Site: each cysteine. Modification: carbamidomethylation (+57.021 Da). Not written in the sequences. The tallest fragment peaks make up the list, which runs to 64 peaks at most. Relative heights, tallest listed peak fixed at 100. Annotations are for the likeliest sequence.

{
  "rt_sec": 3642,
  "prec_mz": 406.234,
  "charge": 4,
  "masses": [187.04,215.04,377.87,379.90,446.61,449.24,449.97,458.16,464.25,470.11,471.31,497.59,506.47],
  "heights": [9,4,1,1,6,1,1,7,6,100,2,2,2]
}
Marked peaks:
187.04: a2
215.04: b2
470.11: y12+++
Putative peptide: DVANKTTLVKLEKY - fairly high
Modifications: none
Calculated monoisotopic mass: 1620.9087 Da
Intensity explained: 80%
Neutral mass: 1620.907 Da
Residues whose order the peaks leave open: D1-V2, A3-Y14

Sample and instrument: The analysed material came from Schizosaccharomyces pombe OY26. Experimental condition: strain: oy26; material: whole cell lysate; extract: in-gel digest with AspN. Digestion of the proteins employed Asp-N. Run on LTQ Orbitrap Elite, fragmented with CID. Fragments were measured at unit resolution, so match them within 0.5 m/z.